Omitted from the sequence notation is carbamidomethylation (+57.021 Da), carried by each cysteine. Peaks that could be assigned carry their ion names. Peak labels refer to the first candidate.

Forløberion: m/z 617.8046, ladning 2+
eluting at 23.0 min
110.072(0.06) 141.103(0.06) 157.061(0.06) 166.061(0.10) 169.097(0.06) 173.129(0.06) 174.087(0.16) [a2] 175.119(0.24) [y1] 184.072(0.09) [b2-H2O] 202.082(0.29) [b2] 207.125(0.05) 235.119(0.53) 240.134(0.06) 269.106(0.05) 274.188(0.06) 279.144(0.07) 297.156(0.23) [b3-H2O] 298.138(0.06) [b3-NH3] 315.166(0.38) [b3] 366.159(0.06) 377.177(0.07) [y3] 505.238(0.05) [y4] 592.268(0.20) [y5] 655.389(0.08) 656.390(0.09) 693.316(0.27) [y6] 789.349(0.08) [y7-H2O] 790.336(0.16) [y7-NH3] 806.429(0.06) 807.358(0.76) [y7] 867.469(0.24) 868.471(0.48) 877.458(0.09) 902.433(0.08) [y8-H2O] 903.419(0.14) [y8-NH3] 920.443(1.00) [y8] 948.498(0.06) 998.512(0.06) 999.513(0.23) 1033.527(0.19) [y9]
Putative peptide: NSILNTSQSDR, 99%
Formula: C48H83N17O21 | Calculated mass: 1233.5949 Da | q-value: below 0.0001 | Neutral mass: 1233.595 Da

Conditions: Organism of origin: Moorella thermoacetica ATCC 39073. Experimental condition: strain: ATCC 39073. Digestion of the proteins employed trypsin. The mass spectrometer used was Orbitrap Fusion Lumos, with HCD as the fragmentation method.